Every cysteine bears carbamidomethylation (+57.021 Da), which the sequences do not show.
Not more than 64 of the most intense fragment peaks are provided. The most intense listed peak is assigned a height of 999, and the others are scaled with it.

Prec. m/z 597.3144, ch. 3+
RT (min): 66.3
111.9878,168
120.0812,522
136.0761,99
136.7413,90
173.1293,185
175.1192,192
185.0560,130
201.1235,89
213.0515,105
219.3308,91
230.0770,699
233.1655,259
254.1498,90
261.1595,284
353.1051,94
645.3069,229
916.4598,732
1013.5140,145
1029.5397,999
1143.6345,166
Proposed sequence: DNASIFILGTIHFADR
Match probability: 90%
Mods: none
Calculated mass: 1788.9159 Da
Share of listed intensity explained: 80%
Backbone bonds with an ion: 5 of 15
Protein match: Lipoprotein (TPE_0848, S6A876)
Fragment matches:
111.9878,168 [?]
120.0812,522 [imm F]
136.0761,99 [?]
136.7413,90 [?]
173.1293,185 [internal-SI-CO]
175.1192,192 [y1+]
185.0560,130 [?]
201.1235,89 [internal-SI]
213.0515,105 [b2-NH3+]
219.3308,91 [?]
230.0770,699 [b2+]
233.1655,259 [internal-IF-CO]
254.1498,90 [?]
261.1595,284 [internal-IF]
353.1051,94 [?]
645.3069,229 [y5+]
916.4598,732 [y8+]
1013.5140,145 [?]
1029.5397,999 [y9+]
1143.6345,166 [?]

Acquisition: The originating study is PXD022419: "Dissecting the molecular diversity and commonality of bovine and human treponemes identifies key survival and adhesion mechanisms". Sample details: organism: Treponema pedis; material: cell pellet. The proteins had been digested by trypsin. MS used: Q Exactive.